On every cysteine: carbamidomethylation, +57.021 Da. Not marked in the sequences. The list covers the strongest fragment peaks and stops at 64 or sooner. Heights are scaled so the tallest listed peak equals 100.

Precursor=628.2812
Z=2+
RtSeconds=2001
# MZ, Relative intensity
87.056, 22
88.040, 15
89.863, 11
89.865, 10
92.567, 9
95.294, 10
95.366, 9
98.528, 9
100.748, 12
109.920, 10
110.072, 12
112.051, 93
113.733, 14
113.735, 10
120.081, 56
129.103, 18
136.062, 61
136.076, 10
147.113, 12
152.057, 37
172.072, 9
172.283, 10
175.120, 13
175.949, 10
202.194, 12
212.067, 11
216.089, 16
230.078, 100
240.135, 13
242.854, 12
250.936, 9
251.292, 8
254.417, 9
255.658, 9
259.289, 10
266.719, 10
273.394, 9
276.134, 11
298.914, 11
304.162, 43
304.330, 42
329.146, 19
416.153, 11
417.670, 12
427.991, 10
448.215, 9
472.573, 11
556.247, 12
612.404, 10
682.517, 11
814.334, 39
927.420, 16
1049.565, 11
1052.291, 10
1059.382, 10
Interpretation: DNVLEEHDER, 0.99
Calculated mass: 1254.5477 Da
Share of listed intensity explained: 30%
Bonds covered: 6 of 9
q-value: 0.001
Residues the ladder does not order: D1-N2, H7-D8
Peaks accounted for:
b2: 230.08
y2: 304.16
y6: 814.33
imm N: 87.06
b3: 329.15
y7: 927.42
a1: 88.04
y1: 175.12
imm H: 110.07
y4: 556.25
b2-H2O: 212.07

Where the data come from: Enzymatic digestion was performed using trypsin. The instrument in this experiment was Q Exactive.